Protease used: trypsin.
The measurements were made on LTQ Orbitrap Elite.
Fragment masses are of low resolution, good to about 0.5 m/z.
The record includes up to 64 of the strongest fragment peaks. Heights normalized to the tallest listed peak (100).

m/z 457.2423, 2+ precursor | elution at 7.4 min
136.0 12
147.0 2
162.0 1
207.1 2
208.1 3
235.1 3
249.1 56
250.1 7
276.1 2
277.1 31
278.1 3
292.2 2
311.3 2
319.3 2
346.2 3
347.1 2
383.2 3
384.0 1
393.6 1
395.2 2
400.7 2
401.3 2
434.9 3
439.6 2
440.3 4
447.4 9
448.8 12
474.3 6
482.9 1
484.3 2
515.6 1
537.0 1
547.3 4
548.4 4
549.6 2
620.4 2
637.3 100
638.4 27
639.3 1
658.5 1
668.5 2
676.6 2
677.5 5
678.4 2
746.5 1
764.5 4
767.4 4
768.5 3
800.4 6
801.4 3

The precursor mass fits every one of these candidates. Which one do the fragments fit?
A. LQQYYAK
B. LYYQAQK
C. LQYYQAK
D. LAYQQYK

Option B: LYYQAQK. Matched fragment ions of the b and y series: 4 for A, 11 for B, 5 for C and 4 for D.

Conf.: 99%
Fragment annotation:
637.3 → y5
249.1 → a2
277.1 → b2
638.4 → y5 M+1
136.0 → imm. Y
800.4 → y6
474.3 → y4
440.3 → b3
767.4 → b6
346.2 → y3
801.4 → y6 M+1
147.0 → y1